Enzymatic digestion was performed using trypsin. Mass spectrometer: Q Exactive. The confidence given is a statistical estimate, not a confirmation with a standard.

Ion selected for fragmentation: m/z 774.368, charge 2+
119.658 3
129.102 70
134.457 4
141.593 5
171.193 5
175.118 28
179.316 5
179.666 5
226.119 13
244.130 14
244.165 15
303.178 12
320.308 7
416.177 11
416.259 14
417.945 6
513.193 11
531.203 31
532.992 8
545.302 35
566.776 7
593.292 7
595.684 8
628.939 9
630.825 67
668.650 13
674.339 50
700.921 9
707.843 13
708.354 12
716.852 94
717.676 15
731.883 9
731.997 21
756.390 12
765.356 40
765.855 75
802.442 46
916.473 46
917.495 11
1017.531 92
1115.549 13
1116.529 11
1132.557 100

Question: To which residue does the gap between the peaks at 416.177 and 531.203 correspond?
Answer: Observed difference: 115.026. Matching residue: aspartate (D). Residue mass: 115.027.

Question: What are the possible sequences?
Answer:
1) DGDKDTNKEELQR	confident, 99%

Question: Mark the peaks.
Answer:
| m/z | ion |
|---|---|
| 175.118 | y1 |
| 244.130 | int(DK) |
| 303.178 | y2 |
| 416.177 | b4 |
| 416.259 | y3 |
| 513.193 | b5-18 |
| 531.203 | b5 |
| 545.302 | y4 |
| 566.776 | y9(2+) |
| 630.825 | y10(2+) |
| 674.339 | y5 |
| 707.843 | y12-18(2+) |
| 716.852 | y12(2+) |
| 765.356 | p-18(2+) |
| 765.855 | p-17(2+) |
| 802.442 | y6 |
| 916.473 | y7 |
| 1017.531 | y8 |
| 1132.557 | y9 |

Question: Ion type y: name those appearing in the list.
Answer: y1, y2, y3, y4, y5, y6, y7, y8, y9, y10 and y12.

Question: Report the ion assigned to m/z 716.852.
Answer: m/z 716.852 represents y12(2+), namely the last 12 residues (GDKDTNKEELQR), charge 2+.

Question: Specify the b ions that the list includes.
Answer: b4 and b5.